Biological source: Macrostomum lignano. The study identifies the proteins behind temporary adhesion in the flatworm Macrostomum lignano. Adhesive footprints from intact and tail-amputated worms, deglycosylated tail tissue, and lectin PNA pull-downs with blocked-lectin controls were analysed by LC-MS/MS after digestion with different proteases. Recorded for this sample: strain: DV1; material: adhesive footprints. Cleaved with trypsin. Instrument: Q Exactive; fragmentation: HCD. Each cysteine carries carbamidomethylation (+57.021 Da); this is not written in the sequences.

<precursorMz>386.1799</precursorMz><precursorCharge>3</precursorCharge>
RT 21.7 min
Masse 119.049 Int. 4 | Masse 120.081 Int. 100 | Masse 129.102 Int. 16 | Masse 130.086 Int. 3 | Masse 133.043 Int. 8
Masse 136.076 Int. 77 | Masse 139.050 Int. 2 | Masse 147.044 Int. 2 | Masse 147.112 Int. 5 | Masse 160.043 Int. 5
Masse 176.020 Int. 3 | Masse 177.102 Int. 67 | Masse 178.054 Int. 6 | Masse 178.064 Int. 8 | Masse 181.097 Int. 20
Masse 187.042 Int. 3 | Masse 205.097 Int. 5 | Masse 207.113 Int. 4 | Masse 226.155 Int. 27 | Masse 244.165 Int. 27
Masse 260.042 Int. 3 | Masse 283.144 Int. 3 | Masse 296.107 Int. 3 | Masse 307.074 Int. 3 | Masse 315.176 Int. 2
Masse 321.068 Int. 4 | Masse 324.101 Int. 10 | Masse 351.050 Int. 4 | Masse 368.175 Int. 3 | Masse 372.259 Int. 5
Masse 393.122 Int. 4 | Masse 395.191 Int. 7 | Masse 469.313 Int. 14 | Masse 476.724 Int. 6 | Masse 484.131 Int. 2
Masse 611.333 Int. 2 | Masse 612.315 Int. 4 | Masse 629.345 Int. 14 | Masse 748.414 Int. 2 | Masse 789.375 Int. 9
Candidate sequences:
* GFYCCPKPK - 99%
Modifications: only the fixed ones; Elemental formula: C52H77N13O13S2; Intensity explained: 84%; Cleavages seen: 7 of 8; Precursor neutral mass: 1155.518 Da
Labelled peaks:
147.112 → y1
244.165 → y2
372.259 → y3
469.313 → y4
629.345 → y5
315.176 → y5 2+
789.375 → y6
395.191 → y6 2+
476.724 → y7 2+
205.097 → b2
129.102 → y1-H2O
130.086 → y1-NH3
226.155 → y2-H2O
612.315 → y5-NH3
177.102 → a2
296.107 → int YC-CO
321.068 → int CC
324.101 → int YC
484.131 → int YCC
120.081 → Imm-F
133.043 → Imm-C(cam)
136.076 → Imm-Y